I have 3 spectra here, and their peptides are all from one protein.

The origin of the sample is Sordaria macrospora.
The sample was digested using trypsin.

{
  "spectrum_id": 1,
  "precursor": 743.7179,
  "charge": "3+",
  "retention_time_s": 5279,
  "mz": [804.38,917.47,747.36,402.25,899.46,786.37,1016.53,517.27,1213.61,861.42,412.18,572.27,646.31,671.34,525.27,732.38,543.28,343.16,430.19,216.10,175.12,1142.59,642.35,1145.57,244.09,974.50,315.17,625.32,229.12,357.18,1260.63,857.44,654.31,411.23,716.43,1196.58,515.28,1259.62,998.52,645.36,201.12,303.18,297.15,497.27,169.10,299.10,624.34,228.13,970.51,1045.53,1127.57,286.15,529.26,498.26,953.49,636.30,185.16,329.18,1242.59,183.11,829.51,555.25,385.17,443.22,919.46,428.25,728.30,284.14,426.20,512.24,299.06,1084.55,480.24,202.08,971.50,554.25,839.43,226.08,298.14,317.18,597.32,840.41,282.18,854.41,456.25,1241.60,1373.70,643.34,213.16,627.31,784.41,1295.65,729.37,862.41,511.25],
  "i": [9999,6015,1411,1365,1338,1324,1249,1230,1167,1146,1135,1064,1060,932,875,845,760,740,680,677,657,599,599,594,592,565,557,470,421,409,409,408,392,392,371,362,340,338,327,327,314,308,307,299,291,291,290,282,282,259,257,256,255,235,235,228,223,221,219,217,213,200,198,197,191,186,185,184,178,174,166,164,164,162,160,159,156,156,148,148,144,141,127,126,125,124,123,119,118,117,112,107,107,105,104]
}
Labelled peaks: y1 +R at 175.12, y2 +Q at 303.18, y3 +V at 402.25, y4 +D at 517.27, y5 +E at 646.31, y6 +T at 747.36, y7 +G at 804.38, y8 +L at 917.47, y9 +V at 1016.53, y10 +E at 1145.57, y11 +N at 1259.62, b2 +LD at 229.12, b3 +N at 343.16, b4 +S at 430.19, b5 +I at 543.28, b6 +V at 642.35, b7 +S at 729.37, b8 +Q at 857.44, b9 +L at 970.51, b10 +N at 1084.55, b11 +E at 1213.61, y2-NH3 at 286.15, y7-H2O at 786.37, y8-H2O at 899.46, y9-H2O at 998.52, y10-H2O at 1127.57, y11-H2O at 1241.60, y11-NH3 at 1242.59, b4-H2O at 412.18, b5-H2O at 525.27, b6-H2O at 624.34, b6-NH3 at 625.32, b8-H2O at 839.43, b8-NH3 at 840.41, b9-NH3 at 953.49, b11-NH3 at 1196.58, b12-NH3 at 1295.65, a2 at 201.12, a3 at 315.17, a5 at 515.28, internal IV-CO at 185.16, internal NS at 202.08, internal IV at 213.16, internal SQ at 216.10, internal NE-H2O at 226.08, internal LN at 228.13, internal NE at 244.09, internal SQL at 329.18, internal LNE at 357.18, internal IVSQ at 428.25, internal SQLN at 443.22, internal LNEV at 456.25
ID: LDNSIVSQLNEVLGTEDVQR
Conf.: very high
Lower-ranked matches: none close

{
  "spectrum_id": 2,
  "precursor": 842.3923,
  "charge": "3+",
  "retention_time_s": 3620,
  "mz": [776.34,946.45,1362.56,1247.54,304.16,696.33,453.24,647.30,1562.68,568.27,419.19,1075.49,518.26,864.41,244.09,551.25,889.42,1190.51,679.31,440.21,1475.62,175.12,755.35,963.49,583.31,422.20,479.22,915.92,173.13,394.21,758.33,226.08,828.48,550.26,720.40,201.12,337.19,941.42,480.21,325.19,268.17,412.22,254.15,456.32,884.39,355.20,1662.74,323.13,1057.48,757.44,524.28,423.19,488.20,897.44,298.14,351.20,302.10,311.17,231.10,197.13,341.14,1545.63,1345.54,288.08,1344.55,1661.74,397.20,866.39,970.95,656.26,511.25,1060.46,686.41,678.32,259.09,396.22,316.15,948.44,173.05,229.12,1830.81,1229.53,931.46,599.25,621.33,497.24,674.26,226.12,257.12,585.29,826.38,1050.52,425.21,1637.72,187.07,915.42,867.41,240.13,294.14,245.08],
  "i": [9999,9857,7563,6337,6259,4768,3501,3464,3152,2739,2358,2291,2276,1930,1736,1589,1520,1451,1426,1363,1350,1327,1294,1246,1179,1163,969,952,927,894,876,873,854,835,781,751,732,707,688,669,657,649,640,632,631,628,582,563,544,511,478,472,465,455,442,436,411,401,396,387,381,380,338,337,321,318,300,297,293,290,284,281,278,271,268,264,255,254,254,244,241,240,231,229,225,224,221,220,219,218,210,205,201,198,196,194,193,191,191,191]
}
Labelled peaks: y1 +R at 175.12, y2 +E at 304.16, y3 +D at 419.19, y4 +V at 518.26, y5 +E at 647.30, y6 +E at 776.34, y7 +I at 889.42, y8 +G at 946.45, y9 +E at 1075.49, y10 +D at 1190.51, y11 +G at 1247.54, y12 +D at 1362.56, y14 +SL at 1562.68, y15 +V at 1661.74, y17++ +PA at 915.42, b2 +EN at 244.09, b3 +P at 341.14, b4 +V at 440.21, b5 +G at 497.24, b6 +A at 568.27, b7 +Q at 696.33, b9 +PA at 864.41, b10 +V at 963.49, b11 +S at 1050.52, y6-H2O at 758.33, y9-H2O at 1057.48, y11-H2O at 1229.53, y12-H2O at 1344.55, y12-NH3 at 1345.54, b2-H2O at 226.08, b3-H2O at 323.13, b4-H2O at 422.20, b5-H2O at 479.22, b5-NH3 at 480.21, b6-H2O at 550.26, b6-NH3 at 551.25, b7-H2O at 678.32, b7-NH3 at 679.31, a4 at 412.22, internal DG at 173.05, internal SL-CO at 173.13, internal EG at 187.07, internal PV at 197.13, internal SL at 201.12, internal QP at 226.12, internal LD at 229.12, internal EE-CO at 231.10, internal DE at 245.08, internal PVG at 254.15, internal GAQ at 257.12, internal EE at 259.09, internal PAV at 268.17, internal DGD at 288.08, internal SLD-H2O at 298.14, internal GDE at 302.10, internal NPV at 311.17, internal SLD at 316.15, internal PVGA at 325.19, internal PAVS at 355.20, internal QPAV at 396.22, internal PVGAQ at 453.24, internal PAVSLD at 583.31, y15 13C at 1662.74
ID: ENPVGAQPAVSLDGDEGIEEVDER
Conf.: very high
Lower-ranked matches: none close

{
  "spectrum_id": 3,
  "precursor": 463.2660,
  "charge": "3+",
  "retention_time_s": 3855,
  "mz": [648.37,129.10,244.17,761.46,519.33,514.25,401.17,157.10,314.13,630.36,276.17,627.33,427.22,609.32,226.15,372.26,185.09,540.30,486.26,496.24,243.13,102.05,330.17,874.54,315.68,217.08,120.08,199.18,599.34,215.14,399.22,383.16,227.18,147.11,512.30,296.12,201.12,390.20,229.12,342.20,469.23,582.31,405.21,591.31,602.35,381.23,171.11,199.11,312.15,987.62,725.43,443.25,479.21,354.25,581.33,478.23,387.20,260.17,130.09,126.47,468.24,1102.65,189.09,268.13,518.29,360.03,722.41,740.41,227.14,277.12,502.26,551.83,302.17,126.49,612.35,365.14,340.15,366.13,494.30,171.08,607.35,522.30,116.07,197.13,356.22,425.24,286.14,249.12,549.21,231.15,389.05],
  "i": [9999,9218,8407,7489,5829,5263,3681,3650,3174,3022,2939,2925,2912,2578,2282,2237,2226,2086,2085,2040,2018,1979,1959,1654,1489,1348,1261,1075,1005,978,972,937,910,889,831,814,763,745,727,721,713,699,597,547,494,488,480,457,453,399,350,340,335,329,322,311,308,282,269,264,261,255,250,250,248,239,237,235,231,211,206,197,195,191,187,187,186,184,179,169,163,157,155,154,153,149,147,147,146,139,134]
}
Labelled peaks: y1 +K at 147.11, y2 +P at 244.17, y3 +K at 372.26, y4 +F at 519.33, y4++ at 260.17, y5 +E at 648.37, y6 +L at 761.46, y6++ at 381.23, y7 +L at 874.54, y8 +L at 987.62, y9 +D at 1102.65, y9++ at 551.83, y10++ +T at 602.35, b2 +SP at 185.09, b3 +T at 286.14, b4 +D at 401.17, b5 +L at 514.25, b6 +L at 627.33, b7 +L at 740.41, y1-H2O at 129.10, y1-NH3 at 130.09, y2-H2O at 226.15, y2-NH3 at 227.14, y3-H2O at 354.25, y5-H2O at 630.36, y5-H2O++ at 315.68, b3-H2O at 268.13, b4-H2O at 383.16, b5-H2O at 496.24, b6-H2O at 609.32, b7-H2O at 722.41, a2 at 157.10, a5 at 486.26, a6 at 599.34, internal PT-CO at 171.11, internal TD-CO at 189.09, internal PT at 199.11, internal LL-CO at 199.18, internal DL-CO at 201.12, internal LE-CO at 215.14, internal TD at 217.08, internal LL at 227.18, internal DL at 229.12, internal LE at 243.13, internal EF-CO at 249.12, internal FK at 276.17, internal EF at 277.12, internal PTD-H2O at 296.12, internal TDL-H2O at 312.15, internal PTD at 314.13, internal TDL at 330.17, internal DLL at 342.20, internal LLE at 356.22, internal EFK-H2O at 387.20, internal LEF at 390.20, internal EFK at 405.21, internal PTDL at 427.22, internal TDLL at 443.25, internal EFKP at 502.26, internal LEFK at 518.29, internal PTDLL at 540.30, imm. E at 102.05, imm. F at 120.08
ID: SPTDLLLEFKPK
Conf.: very high
Lower-ranked matches: none close

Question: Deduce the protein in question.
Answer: Inositol-pentakisphosphate 2-kinase (SMACR_06466, A0A8S8ZIT8).

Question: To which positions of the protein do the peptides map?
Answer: LDNSIVSQLNEVLGTEDVQR (102-121), SPTDLLLEFKPK (146-157), ENPVGAQPAVSLDGDEGIEEVDER (248-271).

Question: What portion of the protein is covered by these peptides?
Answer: They cover 56 of 388 residues (14%).